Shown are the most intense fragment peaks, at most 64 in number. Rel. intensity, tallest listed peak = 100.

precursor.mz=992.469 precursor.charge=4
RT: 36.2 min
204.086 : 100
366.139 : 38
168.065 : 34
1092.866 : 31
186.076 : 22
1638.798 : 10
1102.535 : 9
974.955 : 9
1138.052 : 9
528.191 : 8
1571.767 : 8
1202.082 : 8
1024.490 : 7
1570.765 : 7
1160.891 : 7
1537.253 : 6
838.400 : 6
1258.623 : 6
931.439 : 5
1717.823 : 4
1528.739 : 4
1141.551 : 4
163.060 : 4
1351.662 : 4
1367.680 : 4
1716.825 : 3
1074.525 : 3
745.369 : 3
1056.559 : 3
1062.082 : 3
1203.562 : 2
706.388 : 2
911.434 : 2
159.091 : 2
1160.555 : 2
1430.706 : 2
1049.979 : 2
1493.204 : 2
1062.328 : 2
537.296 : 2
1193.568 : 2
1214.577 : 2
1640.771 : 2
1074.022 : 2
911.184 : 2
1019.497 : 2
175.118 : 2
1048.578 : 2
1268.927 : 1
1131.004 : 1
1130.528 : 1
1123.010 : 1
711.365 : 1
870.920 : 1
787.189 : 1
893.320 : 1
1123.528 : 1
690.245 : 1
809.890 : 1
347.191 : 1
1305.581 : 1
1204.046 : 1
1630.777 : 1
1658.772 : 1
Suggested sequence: VNGTWLQAGVVSWGEGC(cam)AQPNRPGIYTR carrying about 892 Da of N-glycan of unsettled composition, taking the precursor as the M+1 isotope peak
Conf.: highly likely
Measured neutral mass: 3965.847 Da
Labelled peaks:
* 159.09 = immonium W
* 168.07 = HexNAc-2H2O oxonium
* 175.12 = y1+
* 186.08 = HexNAc-H2O oxonium
* 204.09 = HexNAc oxonium
* 366.14 = HexHexNAc oxonium
* 528.19 = Hex2HexNAc oxonium
* 537.30 = y9++
* 706.39 = y6+
* 745.37 = y13++
* 809.89 = y14++
* 838.40 = y15++
* 911.18 = Y3++++
* 911.43 = Y3++++ iso1
* 931.44 = y16++
* 974.96 = y17++
* 1024.49 = y18++
* 1056.56 = y9-NH3+
* 1074.02 = y19++
* 1074.53 = y19++ iso1
* 1092.87 = Y1+++
* 1102.54 = y20++
* 1138.05 = y21++
* 1160.56 = Y2+++
* 1160.89 = Y2+++ iso1
* 1193.57 = y22-NH3++
* 1202.08 = y22++
* 1214.58 = Y3+++
* 1258.62 = y23++
* 1351.66 = y24++
* 1430.71 = y26++
* 1537.25 = Y0++
* 1638.80 = Y1++
* 1658.77 = y15-NH3+

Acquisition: Digest: trypsin. Ion dissociation was performed by HCD.